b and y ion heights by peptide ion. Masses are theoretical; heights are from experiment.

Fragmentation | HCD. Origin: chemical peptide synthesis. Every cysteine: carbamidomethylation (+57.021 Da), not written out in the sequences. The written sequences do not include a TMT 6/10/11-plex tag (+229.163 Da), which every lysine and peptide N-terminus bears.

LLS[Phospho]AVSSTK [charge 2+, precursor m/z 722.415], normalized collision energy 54
m/z: 343.254 | I: 999 <b1>,
m/z: 376.276 | I: 290 <y1>,
m/z: 456.338 | I: 230 <b2>,
m/z: 477.323 | I: 120 <y2>,
m/z: 564.355 | I: 70 <y3>,
m/z: 651.387 | I: 110 <y4>,
m/z: 750.456 | I: 10 <y5>,
m/z: 821.493 | I: 10 <y6>

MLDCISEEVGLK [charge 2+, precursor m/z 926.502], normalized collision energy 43
m/z: 361.211 | I: 879 <b1>,
m/z: 376.276 | I: 669 <y1>,
m/z: 474.295 | I: 270 <b2>,
m/z: 489.360 | I: 160 <y2>,
m/z: 546.381 | I: 500 <y3>,
m/z: 589.322 | I: 999 <b3>,
m/z: 645.450 | I: 220 <y4>,
m/z: 749.352 | I: 410 <b4>,
m/z: 774.492 | I: 80 <y5>,
m/z: 862.436 | I: 140 <b5>,
m/z: 903.535 | I: 50 <y6>,
m/z: 949.468 | I: 110 <b6>,
m/z: 990.567 | I: 90 <y7>,
m/z: 1078.511 | I: 130 <b7>,
m/z: 1103.651 | I: 20 <y8>,
m/z: 1207.554 | I: 150 <b8>,
m/z: 1263.682 | I: 30 <y9>,
m/z: 1306.622 | I: 30 <b9>,
m/z: 1363.644 | I: 30 <b10>

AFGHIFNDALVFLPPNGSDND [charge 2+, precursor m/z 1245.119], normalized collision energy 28
m/z: 642.356 | I: 10 <b4>,
m/z: 658.353 | I: 40 <b10++>,
m/z: 707.888 | I: 60 <b11++>,
m/z: 718.264 | I: 40 <y7>,
m/z: 755.440 | I: 30 <b5>,
m/z: 781.422 | I: 50 <b12++>,
m/z: 815.317 | I: 999 <y8>,
m/z: 902.509 | I: 10 <b6>,
m/z: 928.401 | I: 50 <y9>,
m/z: 1075.469 | I: 20 <y10>,
m/z: 1131.578 | I: 40 <b8>,
m/z: 1202.616 | I: 20 <b9>,
m/z: 1315.700 | I: 60 <b10>,
m/z: 1414.768 | I: 100 <b11>,
m/z: 1561.836 | I: 90 <b12>,
m/z: 1674.921 | I: 190 <b13>

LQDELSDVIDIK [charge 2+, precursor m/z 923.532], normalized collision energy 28
m/z: 343.254 | I: 180 <b1>,
m/z: 376.276 | I: 330 <y1>,
m/z: 471.313 | I: 110 <b2>,
m/z: 489.360 | I: 999 <y2>,
m/z: 586.340 | I: 410 <b3>,
m/z: 604.387 | I: 180 <y3>,
m/z: 715.382 | I: 120 <b4>,
m/z: 717.471 | I: 90 <y4>,
m/z: 816.539 | I: 200 <y5>,
m/z: 828.466 | I: 100 <b5>,
m/z: 1018.598 | I: 80 <y7>,
m/z: 1030.525 | I: 200 <b7>,
m/z: 1129.594 | I: 70 <b8>,
m/z: 1131.682 | I: 50 <y8>,
m/z: 1242.678 | I: 80 <b9>,
m/z: 1260.725 | I: 160 <y9>,
m/z: 1357.705 | I: 340 <b10>,
m/z: 1375.752 | I: 40 <y10>,
m/z: 1470.789 | I: 60 <b11>,
m/z: 1503.810 | I: 40 <y11>

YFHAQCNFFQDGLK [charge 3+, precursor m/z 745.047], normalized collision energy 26
m/z: 376.276 | I: 428 <y1>,
m/z: 438.732 | I: 143 <b5++>,
m/z: 518.747 | I: 143 <b6++>,
m/z: 546.381 | I: 428 <y3>,
m/z: 575.769 | I: 428 <b7++>,
m/z: 649.303 | I: 999 <b8++>,
m/z: 661.408 | I: 571 <y4>,
m/z: 722.837 | I: 428 <b9++>,
m/z: 786.866 | I: 285 <b10++>,
m/z: 789.467 | I: 428 <y5>,
m/z: 844.380 | I: 285 <b11++>,
m/z: 936.535 | I: 428 <y6>

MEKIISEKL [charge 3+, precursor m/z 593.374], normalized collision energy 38
m/z: 132.102 | I: 60 <y1>,
m/z: 361.211 | I: 280 <b1>,
m/z: 424.259 | I: 410 <b3++>,
m/z: 480.801 | I: 759 <b4++>,
m/z: 489.360 | I: 440 <y2>,
m/z: 490.253 | I: 370 <b2>,
m/z: 537.343 | I: 569 <b5++>,
m/z: 580.859 | I: 180 <b6++>,
m/z: 618.402 | I: 210 <y3>,
m/z: 644.934 | I: 210 <y7++>,
m/z: 705.434 | I: 999 <y4>,
m/z: 709.455 | I: 310 <y8++>,
m/z: 818.518 | I: 480 <y5>,
m/z: 847.511 | I: 70 <b3>,
m/z: 931.603 | I: 170 <y6>,
m/z: 960.595 | I: 70 <b4>,
m/z: 1073.679 | I: 100 <b5>

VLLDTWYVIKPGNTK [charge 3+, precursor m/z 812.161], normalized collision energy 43
m/z: 329.239 | I: 529 <b1>,
m/z: 376.276 | I: 280 <y1>,
m/z: 442.323 | I: 330 <b2>,
m/z: 477.323 | I: 140 <y2>,
m/z: 555.407 | I: 160 <b3>,
m/z: 591.366 | I: 100 <y3>,
m/z: 648.388 | I: 130 <y4>,
m/z: 670.434 | I: 579 <b4>,
m/z: 745.441 | I: 999 <y5>,
m/z: 771.481 | I: 370 <b5>,
m/z: 957.561 | I: 170 <b6>,
m/z: 1102.698 | I: 110 <y6>,
m/z: 1120.624 | I: 190 <b7>,
m/z: 1219.692 | I: 130 <b8>

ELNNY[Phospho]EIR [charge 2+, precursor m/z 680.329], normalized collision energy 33
m/z: 175.119 | I: 669 <y1>,
m/z: 288.203 | I: 999 <y2>,
m/z: 359.213 | I: 410 <b1>,
m/z: 417.246 | I: 20 <y3>,
m/z: 472.297 | I: 190 <b2>,
m/z: 586.340 | I: 140 <b3>,
m/z: 660.275 | I: 40 <y4>,
m/z: 700.383 | I: 180 <b4>,
m/z: 774.318 | I: 60 <y5>,
m/z: 888.361 | I: 120 <y6>,
m/z: 943.412 | I: 100 <b5>,
m/z: 1001.445 | I: 190 <y7>,
m/z: 1072.455 | I: 450 <b6>,
m/z: 1185.539 | I: 160 <b7>